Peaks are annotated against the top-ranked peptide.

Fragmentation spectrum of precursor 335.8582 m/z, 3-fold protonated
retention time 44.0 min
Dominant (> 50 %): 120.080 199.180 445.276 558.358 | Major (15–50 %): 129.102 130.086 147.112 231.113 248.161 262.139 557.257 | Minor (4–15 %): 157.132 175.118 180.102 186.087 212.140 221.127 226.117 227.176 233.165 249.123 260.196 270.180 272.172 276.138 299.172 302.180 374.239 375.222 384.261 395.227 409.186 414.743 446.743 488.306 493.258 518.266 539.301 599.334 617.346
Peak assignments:
  129.102 y1-H2O
  130.086 y1-NH3
  147.112 y1
  262.139 y2
  375.222 y3
  414.743 y7-CH4SO++
  446.743 y7++
  488.306 y4
  518.266 b4
  599.334 y5-H2O
  617.346 y5
Possible peptides:
#1 LM[Oxidation]KEILDK (very strong)
Formula: C44H80N10O14S | Monoisotopic mass: 1004.5576 Da | Intensity explained: 27% | Neutral mass: 1004.553 Da | Stretches of unproven order: M2-K3

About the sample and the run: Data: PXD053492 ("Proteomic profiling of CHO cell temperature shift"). Source organism: Cricetulus griseus. Sample conditions: strain: CHO-K1 (monoclonal antibody producing); material: cells; medium: SFM-II; treatment: 37 °C (no shift). Enzymatic digestion was performed using trypsin. Which instrument and fragmentation? Orbitrap Eclipse and HCD.